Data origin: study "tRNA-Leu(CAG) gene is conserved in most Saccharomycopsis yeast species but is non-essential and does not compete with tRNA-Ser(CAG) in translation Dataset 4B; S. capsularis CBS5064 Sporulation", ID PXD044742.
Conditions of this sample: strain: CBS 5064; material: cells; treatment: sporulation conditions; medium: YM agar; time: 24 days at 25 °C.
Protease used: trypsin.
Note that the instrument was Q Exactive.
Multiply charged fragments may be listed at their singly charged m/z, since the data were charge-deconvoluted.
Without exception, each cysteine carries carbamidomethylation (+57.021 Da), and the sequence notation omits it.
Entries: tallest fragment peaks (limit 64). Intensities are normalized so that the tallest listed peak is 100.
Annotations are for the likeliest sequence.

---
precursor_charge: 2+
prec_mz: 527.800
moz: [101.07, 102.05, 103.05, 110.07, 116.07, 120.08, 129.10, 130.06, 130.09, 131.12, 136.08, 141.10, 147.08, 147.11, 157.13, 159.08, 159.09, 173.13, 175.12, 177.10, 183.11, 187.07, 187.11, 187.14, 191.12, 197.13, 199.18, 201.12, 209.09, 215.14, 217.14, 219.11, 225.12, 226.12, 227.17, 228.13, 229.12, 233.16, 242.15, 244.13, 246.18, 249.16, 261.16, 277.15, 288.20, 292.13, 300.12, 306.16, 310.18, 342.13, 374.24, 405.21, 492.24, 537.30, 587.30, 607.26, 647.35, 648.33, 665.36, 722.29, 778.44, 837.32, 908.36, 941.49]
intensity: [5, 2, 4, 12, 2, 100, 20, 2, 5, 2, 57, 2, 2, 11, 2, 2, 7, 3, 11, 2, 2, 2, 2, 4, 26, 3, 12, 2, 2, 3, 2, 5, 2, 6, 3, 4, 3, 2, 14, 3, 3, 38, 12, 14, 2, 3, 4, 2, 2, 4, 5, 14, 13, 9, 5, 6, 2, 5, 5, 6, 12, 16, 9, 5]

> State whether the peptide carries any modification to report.
No modification to report.

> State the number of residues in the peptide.
Number of residues: 8.

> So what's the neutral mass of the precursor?
Subtract 1.00728 from the m/z and multiply the result by 2: 1053.585 Da.

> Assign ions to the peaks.
101.07 [imm(Q)]; 129.10 [y1-H2O]; 130.09 [y1-NH3]; 136.08 [imm(Y)]; 147.11 [y1]; 244.13 [y2-NH3]; 249.16 [a2]; 261.16 [y2]; 277.15 [b2]; 374.24 [y3]; 405.21 [int(YLQ)]; 537.30 [y4]; 648.33 [y5-NH3]; 665.36 [y5]; 778.44 [y6]

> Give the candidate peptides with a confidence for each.
1) IYLQYLNK | firm

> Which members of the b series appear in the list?
b2.

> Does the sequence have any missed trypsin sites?
No, none.